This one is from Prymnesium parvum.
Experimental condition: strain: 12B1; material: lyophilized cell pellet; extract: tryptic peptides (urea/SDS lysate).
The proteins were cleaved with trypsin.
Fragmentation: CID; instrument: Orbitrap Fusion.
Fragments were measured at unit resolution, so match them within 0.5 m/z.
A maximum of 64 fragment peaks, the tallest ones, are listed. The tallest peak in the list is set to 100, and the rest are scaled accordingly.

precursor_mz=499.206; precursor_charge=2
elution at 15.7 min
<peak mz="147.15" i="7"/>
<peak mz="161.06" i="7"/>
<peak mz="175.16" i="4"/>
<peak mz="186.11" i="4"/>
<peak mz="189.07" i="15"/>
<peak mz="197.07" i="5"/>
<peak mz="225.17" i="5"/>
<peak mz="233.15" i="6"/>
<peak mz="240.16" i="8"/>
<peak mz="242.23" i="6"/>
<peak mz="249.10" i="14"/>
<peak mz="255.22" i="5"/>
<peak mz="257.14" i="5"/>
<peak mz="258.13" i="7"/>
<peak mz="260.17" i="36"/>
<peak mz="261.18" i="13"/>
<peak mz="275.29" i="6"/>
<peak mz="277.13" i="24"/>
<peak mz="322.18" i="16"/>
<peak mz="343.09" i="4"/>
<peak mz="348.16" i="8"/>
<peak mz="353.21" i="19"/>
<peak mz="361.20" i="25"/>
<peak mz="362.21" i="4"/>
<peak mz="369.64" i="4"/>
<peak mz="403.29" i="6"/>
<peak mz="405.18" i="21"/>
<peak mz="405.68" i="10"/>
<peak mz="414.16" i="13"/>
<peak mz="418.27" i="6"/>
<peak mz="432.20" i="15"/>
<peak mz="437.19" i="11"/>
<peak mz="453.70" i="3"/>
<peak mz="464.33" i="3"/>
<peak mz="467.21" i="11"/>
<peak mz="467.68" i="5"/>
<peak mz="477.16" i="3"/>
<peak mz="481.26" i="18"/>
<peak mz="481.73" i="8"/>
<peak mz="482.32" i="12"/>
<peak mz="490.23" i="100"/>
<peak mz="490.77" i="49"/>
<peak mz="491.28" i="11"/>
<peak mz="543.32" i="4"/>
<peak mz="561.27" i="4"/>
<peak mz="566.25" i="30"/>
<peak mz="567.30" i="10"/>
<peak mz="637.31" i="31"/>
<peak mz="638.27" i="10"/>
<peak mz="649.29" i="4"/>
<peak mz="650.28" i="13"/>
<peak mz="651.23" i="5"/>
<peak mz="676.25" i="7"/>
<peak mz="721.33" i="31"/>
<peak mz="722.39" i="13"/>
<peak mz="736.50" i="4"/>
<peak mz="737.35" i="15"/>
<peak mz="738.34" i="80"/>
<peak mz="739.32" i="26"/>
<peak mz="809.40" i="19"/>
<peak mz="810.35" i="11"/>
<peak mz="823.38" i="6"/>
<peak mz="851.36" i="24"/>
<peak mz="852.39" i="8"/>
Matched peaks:
175.16 → y1
322.18 → y2
437.19 → y3
566.25 → y4
637.31 → y5
738.34 → y6
369.64 → y6++
809.40 → y7
405.18 → y7++
189.07 → b2
260.17 → b3
361.20 → b4
432.20 → b5
561.27 → b6
676.25 → b7
823.38 → b8
721.33 → y6-NH3
242.23 → b3-H2O
343.09 → b4-H2O
414.16 → b5-H2O
543.32 → b6-H2O
161.06 → a2
490.23 → precursor-H2O++
362.21 → b4 isotope
567.30 → y4 isotope
638.27 → y5 isotope
722.39 → y6-NH3 isotope
739.32 → y6 isotope
810.35 → y7 isotope
Possible identities:
1. GMATAEDM(ox)R - 99%
Cleavages seen: 7 of 8; Source protein: Calreticulin (AB1Y20_008697, A0AB34IS83); Neutral mass: 996.397 Da